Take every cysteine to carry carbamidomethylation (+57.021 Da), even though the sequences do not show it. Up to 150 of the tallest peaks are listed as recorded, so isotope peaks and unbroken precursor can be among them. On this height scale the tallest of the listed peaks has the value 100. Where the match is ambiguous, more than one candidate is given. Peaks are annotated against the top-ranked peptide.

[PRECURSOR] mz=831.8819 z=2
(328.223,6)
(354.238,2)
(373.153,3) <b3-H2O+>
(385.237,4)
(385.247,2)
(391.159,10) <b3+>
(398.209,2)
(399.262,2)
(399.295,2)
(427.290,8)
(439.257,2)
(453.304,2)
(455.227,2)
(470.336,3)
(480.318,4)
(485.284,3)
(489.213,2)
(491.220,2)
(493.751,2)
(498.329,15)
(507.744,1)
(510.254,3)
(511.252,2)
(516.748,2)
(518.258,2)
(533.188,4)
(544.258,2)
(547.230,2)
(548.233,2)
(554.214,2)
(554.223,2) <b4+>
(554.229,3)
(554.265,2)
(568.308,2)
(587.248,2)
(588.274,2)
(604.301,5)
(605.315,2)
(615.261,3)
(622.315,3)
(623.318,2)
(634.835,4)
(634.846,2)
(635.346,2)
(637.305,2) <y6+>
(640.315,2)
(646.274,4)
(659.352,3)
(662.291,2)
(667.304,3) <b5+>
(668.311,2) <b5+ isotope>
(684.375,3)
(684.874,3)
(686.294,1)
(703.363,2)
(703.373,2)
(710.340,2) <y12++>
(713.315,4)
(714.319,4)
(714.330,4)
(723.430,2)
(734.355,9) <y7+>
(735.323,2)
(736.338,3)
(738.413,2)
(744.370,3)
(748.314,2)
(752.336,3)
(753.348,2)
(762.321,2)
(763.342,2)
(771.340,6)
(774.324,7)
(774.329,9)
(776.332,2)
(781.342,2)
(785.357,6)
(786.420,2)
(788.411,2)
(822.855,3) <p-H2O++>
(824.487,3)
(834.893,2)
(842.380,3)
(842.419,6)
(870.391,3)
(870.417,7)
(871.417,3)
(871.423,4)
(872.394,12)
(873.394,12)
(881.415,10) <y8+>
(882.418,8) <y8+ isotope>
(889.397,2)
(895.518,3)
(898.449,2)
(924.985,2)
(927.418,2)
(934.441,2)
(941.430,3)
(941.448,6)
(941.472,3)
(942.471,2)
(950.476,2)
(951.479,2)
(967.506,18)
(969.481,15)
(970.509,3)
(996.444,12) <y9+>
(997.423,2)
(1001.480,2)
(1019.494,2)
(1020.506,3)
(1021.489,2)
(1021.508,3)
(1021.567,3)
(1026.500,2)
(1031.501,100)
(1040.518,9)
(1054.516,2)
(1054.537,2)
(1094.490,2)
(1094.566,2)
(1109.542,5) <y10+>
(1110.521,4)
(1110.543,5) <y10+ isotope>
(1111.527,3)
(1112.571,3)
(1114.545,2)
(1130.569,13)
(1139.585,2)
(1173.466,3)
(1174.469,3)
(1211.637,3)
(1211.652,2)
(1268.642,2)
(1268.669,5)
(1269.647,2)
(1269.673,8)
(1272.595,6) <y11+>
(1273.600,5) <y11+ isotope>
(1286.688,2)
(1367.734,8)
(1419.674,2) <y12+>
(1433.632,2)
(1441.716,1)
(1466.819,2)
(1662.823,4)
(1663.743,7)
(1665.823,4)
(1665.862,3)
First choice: NEFYIN[Deamidated]FPSNTMGK [leaning]

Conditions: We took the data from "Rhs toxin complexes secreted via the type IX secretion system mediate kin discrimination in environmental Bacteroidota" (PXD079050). Species of origin: Chryseobacterium nematophagum. Sample details: material: culture supernatant (secreted proteins); genotype: wild type; time: overnight culture; extract: TCA precipitation. Digestion: trypsin. For these measurements the instrument was timsTOF HT.